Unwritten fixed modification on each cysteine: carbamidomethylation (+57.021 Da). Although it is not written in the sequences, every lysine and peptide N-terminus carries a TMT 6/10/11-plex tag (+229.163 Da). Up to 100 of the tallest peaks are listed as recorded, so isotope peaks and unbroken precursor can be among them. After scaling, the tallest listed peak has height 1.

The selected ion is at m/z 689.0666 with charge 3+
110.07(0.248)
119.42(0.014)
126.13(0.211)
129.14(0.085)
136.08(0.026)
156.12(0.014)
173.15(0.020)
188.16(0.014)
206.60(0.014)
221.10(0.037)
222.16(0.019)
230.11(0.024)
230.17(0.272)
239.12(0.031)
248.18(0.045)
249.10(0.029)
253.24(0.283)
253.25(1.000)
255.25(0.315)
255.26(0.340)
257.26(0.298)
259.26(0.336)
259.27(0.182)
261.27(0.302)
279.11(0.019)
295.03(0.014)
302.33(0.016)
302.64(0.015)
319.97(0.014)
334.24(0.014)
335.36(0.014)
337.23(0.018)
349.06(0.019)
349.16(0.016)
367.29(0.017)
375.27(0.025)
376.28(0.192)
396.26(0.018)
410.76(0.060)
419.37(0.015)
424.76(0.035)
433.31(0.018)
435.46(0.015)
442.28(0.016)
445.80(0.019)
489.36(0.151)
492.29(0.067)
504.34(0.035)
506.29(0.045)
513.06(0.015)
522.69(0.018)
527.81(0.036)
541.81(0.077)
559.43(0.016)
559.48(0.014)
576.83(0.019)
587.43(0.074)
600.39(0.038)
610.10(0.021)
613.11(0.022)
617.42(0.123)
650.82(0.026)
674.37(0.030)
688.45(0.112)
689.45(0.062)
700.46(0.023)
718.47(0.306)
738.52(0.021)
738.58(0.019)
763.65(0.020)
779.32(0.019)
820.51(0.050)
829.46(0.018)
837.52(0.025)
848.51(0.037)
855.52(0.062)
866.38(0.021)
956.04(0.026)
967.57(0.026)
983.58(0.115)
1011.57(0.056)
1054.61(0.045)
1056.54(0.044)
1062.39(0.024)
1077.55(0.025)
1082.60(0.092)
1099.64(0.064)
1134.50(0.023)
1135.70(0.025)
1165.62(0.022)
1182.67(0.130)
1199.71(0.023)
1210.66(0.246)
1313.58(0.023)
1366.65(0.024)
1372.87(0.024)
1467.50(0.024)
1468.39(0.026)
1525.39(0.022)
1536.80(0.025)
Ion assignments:
mz,ion
718.47,y4
230.17,intact tag
110.07,imm H
1210.66,b6
126.13,reporter
376.28,y1
489.36,y2
1182.67,a6
617.42,y3
983.58,y6
1082.60,b5
129.14,reporter
541.81,b5^2+
587.43,b1
492.29,y6^2+
855.52,y5
1011.57,b4
820.51,a3
506.29,b4^2+
1054.61,y7
600.39,y3-NH3
848.51,b3
527.81,y7^2+
424.76,b3^2+
674.37,b7^2+
136.08,imm Y
837.52,y5-H2O
700.46,y4-H2O
559.43,a1
Candidate sequences:
  KTCYAQHTQIK	firm
Modifications: only the fixed ones; Elemental formula: C83[13C]12H156N21[15N]3O24S; Precursor error: +1.0 ppm; Backbone bonds with an ion: 9 of 10; Protein match: Small ribosomal subunit protein eS1 (MGAL_10B057105, A0A8B6CX88); Position in protein: 135-145; Taxon: Mytilus galloprovincialis; Measured neutral mass: 2064.178 Da; Residues the ladder does not order: T2-C3

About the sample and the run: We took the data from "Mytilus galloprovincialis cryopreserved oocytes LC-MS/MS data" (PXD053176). The sample was obtained from Mytilus galloprovincialis. Sample details: material: oocytes; multiplexed conditions: seawater control, DMSO 1.5 M, ethylene glycol 1.5 M, each cryoprotectant with flash freezing or monitored slow freezing; fraction: 7. Proteins were subjected to digestion with trypsin. The instrument was LTQ Orbitrap Elite.